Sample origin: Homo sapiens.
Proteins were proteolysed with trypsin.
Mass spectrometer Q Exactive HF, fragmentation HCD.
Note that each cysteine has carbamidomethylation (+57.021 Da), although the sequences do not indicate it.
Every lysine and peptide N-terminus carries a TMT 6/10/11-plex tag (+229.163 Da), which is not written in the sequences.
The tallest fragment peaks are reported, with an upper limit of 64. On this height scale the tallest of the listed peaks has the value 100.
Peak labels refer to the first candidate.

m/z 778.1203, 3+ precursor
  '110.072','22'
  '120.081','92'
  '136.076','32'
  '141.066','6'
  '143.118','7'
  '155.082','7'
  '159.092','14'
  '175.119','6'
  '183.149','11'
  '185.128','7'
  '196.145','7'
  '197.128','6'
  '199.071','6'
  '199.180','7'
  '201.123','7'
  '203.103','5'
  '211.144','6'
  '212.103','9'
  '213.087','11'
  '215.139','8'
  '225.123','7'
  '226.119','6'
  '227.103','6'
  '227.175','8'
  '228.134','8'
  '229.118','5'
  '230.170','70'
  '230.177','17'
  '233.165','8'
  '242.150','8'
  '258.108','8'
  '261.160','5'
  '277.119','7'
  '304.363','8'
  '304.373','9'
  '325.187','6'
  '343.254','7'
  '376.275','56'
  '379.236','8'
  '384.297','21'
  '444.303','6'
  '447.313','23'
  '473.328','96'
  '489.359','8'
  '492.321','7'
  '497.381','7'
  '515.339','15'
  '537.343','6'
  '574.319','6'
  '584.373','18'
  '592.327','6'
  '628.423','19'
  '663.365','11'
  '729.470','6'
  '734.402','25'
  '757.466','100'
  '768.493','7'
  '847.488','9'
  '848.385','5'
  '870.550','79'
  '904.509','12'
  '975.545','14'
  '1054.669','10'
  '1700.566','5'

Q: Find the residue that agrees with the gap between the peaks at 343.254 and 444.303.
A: Measured gap 101.049 versus residue mass 101.048: a match to threonine (T).

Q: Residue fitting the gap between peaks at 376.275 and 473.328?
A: For a gap of 97.053, the match is proline (P), with residue mass 97.053.

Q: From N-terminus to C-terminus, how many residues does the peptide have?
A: It has 17 residues.

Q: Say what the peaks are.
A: 376.275 y1 +K, 473.328 y2 +P, 343.254 b1 +L, 444.303 b2 +T, 515.339 b3 +A, 628.423 b4 +L, 757.466 b5 +E, 870.550 b6 +L, 1054.669 b8 +IA, 729.470 a5, 185.128 int. AL, 199.180 int. LI-CO, 213.087 int. DP, 227.175 int. LI, 233.165 int. FL-CO, 261.160 int. FL, 120.081 imm(F), 230.170 intact tag

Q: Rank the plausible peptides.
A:
1. LTALELIAFLATEEDPK	very strong